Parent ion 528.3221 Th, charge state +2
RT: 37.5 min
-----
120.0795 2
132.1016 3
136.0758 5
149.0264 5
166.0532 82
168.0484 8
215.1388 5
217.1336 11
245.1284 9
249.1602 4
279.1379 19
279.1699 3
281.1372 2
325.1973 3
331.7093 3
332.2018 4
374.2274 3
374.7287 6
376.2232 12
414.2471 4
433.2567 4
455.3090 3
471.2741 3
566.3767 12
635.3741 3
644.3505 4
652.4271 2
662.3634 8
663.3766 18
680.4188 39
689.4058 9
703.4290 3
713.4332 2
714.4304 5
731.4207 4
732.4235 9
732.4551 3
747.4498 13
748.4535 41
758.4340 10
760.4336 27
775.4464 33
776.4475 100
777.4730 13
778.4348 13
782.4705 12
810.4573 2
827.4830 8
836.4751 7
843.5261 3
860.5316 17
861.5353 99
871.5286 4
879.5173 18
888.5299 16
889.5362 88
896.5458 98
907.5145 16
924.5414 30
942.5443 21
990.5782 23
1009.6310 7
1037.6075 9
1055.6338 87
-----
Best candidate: APRIKNPFL (confidence 99%)
Formula: C50H82N14O11; Calculated mass: 1054.6287 Da; Precursor error: +0.8 ppm; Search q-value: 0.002; Organism: Homo sapiens; Measured neutral mass: 1054.630 Da; Order not shown by the fragments: A1-R3, I4-K5
Fragment assignments:
- 120.0795: immonium F
- 132.1016: y1
- 279.1699: y2
- 325.1973: b3
- 331.7093: b6-H2O²⁺
- 332.2018: b6-NH3²⁺
- 376.2232: y3
- 566.3767: b5
- 652.4271: a6
- 680.4188: b6
- 777.4730: b7
- 896.5458: a8
- 907.5145: b8-NH3
- 924.5414: b8
- 1055.6338: p

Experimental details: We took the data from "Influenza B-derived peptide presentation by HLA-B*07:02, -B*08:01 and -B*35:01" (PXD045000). The origin of the sample is Homo sapiens. Which protease was used? None; the peptides were measured undigested. MS/MS acquired on Q Exactive.